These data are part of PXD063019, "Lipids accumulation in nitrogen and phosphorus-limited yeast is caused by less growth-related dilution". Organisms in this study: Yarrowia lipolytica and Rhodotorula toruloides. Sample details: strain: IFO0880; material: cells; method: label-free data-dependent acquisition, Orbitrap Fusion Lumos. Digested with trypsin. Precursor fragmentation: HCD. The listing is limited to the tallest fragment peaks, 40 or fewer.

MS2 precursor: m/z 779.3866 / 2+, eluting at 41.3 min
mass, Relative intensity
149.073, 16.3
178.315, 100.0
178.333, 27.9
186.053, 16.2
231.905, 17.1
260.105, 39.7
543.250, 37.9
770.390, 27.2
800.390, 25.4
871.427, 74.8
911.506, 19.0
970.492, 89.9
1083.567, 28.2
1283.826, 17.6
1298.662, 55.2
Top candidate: MQTNLVASAVSHDGK
P(correct): 90%
PTMs: none; Elemental formula: C64H108N20O23S; Error: -2.0 ppm; Bond coverage: 6 of 14; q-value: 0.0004; Measured neutral mass: 1556.759 Da; Order not shown by the fragments: M1-Q2, T3-N4, S8-V10, S11-K15
Ions assigned: 260.11 = b2+ | 543.25 = y5+ | 770.39 = parent-H2O++ | 800.39 = y8+ | 871.43 = y9+ | 970.49 = y10+ | 1083.57 = y11+ | 1298.66 = y13+